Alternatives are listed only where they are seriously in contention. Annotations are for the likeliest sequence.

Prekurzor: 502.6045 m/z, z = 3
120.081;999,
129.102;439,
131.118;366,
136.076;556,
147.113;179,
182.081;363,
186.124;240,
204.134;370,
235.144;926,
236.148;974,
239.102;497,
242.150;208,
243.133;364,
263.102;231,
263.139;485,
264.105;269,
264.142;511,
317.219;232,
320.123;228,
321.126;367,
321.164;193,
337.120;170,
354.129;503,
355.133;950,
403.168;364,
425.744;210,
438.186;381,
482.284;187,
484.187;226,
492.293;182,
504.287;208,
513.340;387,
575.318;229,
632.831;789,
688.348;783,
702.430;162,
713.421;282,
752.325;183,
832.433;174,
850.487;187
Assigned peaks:
632.831,y(12)^2
688.348,y(13)-17^2
129.102,y(1)-18
513.340,y(5)
204.134,y(2)
713.421,y(7)
186.124,y(2)-18
317.219,y(3)
575.318,y(11)^2
425.744,y(8)^2
242.150,b(2)
482.284,y(9)^2
850.487,y(8)
147.113,y(1)
Proposed peptides:
* LQDGELHAEPVLGK - very strong
PTMs: none
Formula: C66H108N18O22
Mass error: +2.1 ppm
Explained intensity: 30%
Bond coverage: 9 of 13
Neutral mass: 1504.792 Da
Order not fixed by the main ion series: L1-Q2, G4-E5, A8-E9, P10-V11

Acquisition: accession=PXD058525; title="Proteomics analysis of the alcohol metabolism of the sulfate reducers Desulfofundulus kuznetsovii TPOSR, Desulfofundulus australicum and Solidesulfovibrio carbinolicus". The sample: organism: Desulfofundulus kuznetsovii; strain: TPOSR; material: cells; genotype: wild type; treatment: electron donor: butanol; dose: 5 mM; medium: sulfate basal medium with cobalt and vitamin B12; time: mid-exponential phase; setting: 55 °C. The peptides result from digestion with trypsin. Fragmentation: HCD; instrument: Orbitrap Exploris 480.